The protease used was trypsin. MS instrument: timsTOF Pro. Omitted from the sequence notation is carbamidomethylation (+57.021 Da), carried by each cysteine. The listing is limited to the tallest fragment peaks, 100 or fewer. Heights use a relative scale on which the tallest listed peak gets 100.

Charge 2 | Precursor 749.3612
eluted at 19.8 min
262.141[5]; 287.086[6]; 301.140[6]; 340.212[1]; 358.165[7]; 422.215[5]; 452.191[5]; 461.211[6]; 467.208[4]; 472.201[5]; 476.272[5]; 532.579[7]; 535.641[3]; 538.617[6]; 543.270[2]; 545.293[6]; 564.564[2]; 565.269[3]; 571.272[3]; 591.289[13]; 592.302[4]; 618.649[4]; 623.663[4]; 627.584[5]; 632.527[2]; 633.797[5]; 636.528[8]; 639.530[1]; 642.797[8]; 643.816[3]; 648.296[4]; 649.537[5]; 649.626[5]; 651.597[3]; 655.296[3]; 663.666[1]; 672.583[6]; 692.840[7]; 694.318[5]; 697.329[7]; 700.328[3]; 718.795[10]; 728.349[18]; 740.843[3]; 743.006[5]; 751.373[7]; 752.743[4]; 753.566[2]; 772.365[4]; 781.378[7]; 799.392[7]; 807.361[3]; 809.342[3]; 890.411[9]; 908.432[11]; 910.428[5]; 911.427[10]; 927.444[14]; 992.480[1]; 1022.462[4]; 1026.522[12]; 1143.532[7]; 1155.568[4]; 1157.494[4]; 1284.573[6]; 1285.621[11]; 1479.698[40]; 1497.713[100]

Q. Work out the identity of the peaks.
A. 262.141 -> y2 +DK, 476.272 -> y4 +TI, 591.289 -> y5 +N(deam), 728.349 -> y6 +H, 799.392 -> y7 +A, 927.444 -> y8 +Q, 1026.522 -> y9 +V, 1155.568 -> y10 +E, 642.797 -> y11 2+ +E, 472.201 -> b4, 571.272 -> b5 +V, 1022.462 -> b9, 781.378 -> y7-H2O, 910.428 -> y8-NH3, 633.797 -> y11-H2O 2+, 890.411 -> b8-NH3, 740.843 -> parent-NH3 2+, 1497.713 -> parent, 452.191 -> int(QAHN(deam))

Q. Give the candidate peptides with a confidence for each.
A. NVEEVQAHN(deam)TIDK [confident]

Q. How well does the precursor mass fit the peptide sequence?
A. The calculated m/z is 749.3626, so the error is -1.9 ppm.

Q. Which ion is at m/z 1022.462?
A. m/z: 1022.462 | Ion: b9 | Description: the first 9 residues (NVEEVQAHN), charge 1+

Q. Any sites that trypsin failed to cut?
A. There are none.

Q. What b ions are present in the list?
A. b4, b5 and b9.